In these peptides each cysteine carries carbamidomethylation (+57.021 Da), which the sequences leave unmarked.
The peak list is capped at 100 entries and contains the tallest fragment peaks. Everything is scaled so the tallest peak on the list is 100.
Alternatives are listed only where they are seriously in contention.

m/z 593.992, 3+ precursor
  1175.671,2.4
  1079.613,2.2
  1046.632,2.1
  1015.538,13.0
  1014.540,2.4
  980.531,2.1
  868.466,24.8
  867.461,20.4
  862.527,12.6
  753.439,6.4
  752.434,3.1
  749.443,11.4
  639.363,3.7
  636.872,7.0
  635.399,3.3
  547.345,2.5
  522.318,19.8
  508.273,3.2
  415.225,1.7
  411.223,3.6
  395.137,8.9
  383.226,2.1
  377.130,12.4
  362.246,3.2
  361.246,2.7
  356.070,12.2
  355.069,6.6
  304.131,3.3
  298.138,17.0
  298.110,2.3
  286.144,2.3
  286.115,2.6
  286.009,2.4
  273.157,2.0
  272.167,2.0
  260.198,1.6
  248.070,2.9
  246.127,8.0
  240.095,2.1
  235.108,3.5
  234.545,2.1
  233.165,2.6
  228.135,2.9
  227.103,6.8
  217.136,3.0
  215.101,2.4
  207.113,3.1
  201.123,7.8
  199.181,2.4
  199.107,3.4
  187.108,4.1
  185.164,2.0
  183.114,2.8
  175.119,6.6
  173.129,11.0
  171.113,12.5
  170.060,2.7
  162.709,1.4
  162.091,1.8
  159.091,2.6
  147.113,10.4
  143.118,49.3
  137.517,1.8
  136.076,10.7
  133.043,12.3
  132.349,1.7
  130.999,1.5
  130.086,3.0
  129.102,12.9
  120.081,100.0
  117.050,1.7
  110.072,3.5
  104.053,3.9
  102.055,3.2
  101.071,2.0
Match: FSCIPEAILNLPHLR, secure
Mods: only the fixed ones | Chemical formula: C81H130N22O21S | Protein's organism: Homo sapiens | Measured neutral mass: 1778.954 Da | Residues whose order the peaks leave open: F1-S2, A7-I8, P12-L14
Assignments: 175.119: y1, 522.318: y4, 635.399: y5, 749.443: y6, 862.527: y7, 1046.632: y9, 1175.671: y10, 636.872: y11^2, 235.108: b2, 395.137: b3, 377.130: b3-H2O, 207.113: a2, 298.138: internal-PEA, 411.223: internal-IPEA, 102.055: immonium E, 110.072: immonium H, 120.081: immonium F, 133.043: immonium C(cam)

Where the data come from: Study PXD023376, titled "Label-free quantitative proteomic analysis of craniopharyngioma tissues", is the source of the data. The sample derives from Homo sapiens. Sample details: material: tumor tissue; clinical group: papillary craniopharyngioma. Enzyme: trypsin. Recorded with HCD fragmentation (instrument: Q Exactive Plus).